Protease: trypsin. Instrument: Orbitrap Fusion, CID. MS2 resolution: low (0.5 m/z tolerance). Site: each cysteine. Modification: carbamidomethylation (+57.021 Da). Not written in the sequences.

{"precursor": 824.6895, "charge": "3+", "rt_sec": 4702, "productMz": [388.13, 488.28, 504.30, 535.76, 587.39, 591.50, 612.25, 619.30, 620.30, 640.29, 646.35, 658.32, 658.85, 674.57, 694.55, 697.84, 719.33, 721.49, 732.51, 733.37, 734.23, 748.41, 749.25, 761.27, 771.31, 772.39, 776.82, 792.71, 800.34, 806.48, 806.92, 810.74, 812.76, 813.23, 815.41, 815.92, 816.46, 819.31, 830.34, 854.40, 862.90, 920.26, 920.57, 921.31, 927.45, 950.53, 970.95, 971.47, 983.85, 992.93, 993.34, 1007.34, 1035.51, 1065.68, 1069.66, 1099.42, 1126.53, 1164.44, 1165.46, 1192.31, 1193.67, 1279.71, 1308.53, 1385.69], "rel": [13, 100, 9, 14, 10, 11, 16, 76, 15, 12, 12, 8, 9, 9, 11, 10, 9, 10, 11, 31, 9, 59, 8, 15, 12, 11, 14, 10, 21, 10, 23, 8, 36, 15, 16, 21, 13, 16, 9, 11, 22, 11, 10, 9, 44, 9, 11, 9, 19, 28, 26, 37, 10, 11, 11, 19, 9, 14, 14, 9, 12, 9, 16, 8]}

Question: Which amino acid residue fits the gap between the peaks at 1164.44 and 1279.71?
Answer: Taking the difference yields 115.27, in agreement with aspartate (D), residue mass 115.03.

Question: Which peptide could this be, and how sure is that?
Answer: LNCKPYDSSVDWSTAEMPDEK [0.99]

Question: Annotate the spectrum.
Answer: y4 = 488.28, y5 = 619.30, y6 = 748.41, b16²⁺ = 927.45, y9 = 1007.34, b12²⁺ = 733.37, b17²⁺ = 992.93, b15²⁺ = 862.90, b19²⁺ = 1099.42, y7 = 819.31, y11 = 1308.53, y5+i = 620.30, b13²⁺ = 776.82, b10 = 1164.44, b3 = 388.13, b11²⁺ = 640.29, y10 = 1193.67, y8 = 920.26, y9²⁺ = 504.30, b11 = 1279.71, y6+i = 749.25

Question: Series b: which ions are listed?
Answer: b3, b10, b11, b12, b13, b15, b16, b17 and b19.

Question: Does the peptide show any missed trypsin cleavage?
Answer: None.